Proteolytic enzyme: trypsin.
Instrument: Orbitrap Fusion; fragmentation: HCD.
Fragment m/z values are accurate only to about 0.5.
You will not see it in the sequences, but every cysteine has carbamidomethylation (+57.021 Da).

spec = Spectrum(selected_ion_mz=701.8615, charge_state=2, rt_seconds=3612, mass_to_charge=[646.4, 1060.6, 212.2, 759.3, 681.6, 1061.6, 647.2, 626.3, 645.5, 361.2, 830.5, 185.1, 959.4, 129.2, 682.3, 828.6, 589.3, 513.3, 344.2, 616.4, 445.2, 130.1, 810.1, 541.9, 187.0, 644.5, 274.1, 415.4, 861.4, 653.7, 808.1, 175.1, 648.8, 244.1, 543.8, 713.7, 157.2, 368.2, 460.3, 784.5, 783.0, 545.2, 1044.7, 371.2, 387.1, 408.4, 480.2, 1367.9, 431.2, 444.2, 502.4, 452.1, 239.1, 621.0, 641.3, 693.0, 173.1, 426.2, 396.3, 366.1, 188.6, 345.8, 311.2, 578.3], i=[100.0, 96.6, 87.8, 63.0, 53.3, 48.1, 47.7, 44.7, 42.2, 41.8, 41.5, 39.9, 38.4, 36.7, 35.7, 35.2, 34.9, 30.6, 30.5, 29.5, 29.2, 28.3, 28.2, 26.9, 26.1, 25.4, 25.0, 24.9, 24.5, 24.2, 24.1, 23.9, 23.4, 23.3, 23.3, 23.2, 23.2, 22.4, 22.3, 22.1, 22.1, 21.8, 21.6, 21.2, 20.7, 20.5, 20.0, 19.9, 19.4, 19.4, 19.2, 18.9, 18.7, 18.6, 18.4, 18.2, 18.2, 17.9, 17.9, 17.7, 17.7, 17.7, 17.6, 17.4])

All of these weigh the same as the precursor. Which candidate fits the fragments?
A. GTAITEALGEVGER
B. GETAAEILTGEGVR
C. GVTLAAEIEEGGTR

A. Count of matched b and y ions: 13 for A, 6 for B and 4 for C.

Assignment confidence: 99%
Identified fragments: y1 = 175.1, y3 = 361.2, y4 = 460.3, y5 = 589.3, y6 = 646.4, y7 = 759.3, y8 = 830.5, y9 = 959.4, y9(2+) = 480.2, y10 = 1060.6, b5 = 444.2, b7 = 644.5, y1-H2O = 157.2, b3-H2O = 212.2, b5-H2O = 426.2, b7-H2O = 626.3, a6 = 545.2, precursor-H2O(2+) = 693.0, y10 iso1 = 1061.6